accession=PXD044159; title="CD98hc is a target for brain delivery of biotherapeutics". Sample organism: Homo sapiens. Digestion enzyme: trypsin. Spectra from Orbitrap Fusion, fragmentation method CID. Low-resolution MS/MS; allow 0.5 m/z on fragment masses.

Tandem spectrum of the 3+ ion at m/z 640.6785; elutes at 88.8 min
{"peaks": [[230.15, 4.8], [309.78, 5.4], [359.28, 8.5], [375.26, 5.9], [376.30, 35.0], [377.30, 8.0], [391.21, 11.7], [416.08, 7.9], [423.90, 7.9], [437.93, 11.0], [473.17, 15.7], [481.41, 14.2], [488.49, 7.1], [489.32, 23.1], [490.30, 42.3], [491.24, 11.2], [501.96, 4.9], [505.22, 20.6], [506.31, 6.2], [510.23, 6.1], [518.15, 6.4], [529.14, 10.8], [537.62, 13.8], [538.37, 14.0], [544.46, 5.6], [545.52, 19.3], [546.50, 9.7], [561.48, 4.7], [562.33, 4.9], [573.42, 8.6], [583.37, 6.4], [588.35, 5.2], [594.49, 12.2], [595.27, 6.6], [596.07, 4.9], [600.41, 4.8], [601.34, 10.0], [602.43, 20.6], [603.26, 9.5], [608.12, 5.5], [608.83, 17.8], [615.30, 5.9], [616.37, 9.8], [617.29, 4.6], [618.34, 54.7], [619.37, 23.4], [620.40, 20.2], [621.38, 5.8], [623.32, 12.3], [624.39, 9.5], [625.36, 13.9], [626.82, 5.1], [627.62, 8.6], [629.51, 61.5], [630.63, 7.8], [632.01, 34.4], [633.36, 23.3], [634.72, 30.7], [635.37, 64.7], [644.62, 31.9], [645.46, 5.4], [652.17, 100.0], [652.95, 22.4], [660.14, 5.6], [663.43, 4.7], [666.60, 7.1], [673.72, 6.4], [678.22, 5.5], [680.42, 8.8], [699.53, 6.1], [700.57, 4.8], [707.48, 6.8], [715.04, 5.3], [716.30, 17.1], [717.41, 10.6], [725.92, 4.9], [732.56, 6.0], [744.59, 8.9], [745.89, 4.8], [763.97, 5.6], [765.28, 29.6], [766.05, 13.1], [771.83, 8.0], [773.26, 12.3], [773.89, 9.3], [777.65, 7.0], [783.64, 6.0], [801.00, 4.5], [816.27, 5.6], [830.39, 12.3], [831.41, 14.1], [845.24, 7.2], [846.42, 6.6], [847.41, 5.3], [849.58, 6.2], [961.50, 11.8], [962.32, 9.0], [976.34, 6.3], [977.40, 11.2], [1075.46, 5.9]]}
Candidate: NNMK[TMT6plex]IIDP[Oxidation]DEEK[TMT6plex], probability 80% or NNM[Oxidation]K[TMT6plex]IIDPDEEK[TMT6plex], probability 10%
Localization is not certain.
Protein's organism: Homo sapiens | Observed mass: 1919.014 Da
Explained peaks under the best match: 376.30 [y1] | 505.22 [y2] | 977.40 [y6] | 489.32 [y6++] | 602.43 [y8++] | 830.39 [b5] | 773.26 [b11++] | 616.37 [y3-H2O] | 359.28 [b4++ or y1-NH3] | 377.30 [y1 iso1] | 506.31 [y2 iso1] | 617.29 [y3-H2O iso1]